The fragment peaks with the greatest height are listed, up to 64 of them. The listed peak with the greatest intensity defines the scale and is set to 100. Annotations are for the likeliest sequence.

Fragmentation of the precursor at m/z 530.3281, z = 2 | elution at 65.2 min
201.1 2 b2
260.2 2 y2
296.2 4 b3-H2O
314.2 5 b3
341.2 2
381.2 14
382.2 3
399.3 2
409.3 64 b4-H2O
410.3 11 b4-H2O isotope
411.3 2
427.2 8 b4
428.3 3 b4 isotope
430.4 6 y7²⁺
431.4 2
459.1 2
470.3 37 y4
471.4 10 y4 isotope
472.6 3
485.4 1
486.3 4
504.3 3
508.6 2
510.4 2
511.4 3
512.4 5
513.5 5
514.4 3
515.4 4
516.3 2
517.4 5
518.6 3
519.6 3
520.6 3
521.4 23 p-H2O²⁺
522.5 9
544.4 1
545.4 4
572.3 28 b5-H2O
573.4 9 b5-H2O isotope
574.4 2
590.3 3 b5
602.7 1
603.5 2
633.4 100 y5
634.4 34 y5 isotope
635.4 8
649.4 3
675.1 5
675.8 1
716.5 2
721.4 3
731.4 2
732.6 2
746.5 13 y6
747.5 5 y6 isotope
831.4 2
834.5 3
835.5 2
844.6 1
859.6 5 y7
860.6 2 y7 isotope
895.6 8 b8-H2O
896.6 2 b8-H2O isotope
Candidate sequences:
#1 EALLYPILK | 99%
Modified residues: none; Elemental formula: C52H86N10O13; Monoisotopic mass: 1058.6376 Da; Mass error: +3.8 ppm; Backbone bonds with an ion: 5 of 8; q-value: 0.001; Order taken from the database: E1-A2, P6-I7, L8-K9

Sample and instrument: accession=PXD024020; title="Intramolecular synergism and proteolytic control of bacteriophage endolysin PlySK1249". Species listed for the study: Streptococcus agalactiae FSL S3-026 and Streptococcus dysgalactiae subsp. equisimilis SK1249. The study examines how the multidomain architecture of the Streptococcus dysgalactiae phage endolysin PlySK1249 (amidase, LysM binding and CHAP endopeptidase domains) contributes to lysis and how host cell wall proteases cleave it. LC-MS/MS was used for three purposes: peptidoglycan digests from the full enzyme and truncated constructs, gel bands of proteolysed endolysin, and size-exclusion fractions of a cell wall protein extract, to identify the proteases. Enzyme: trypsin. Expect fragment mass errors of up to 0.5 m/z.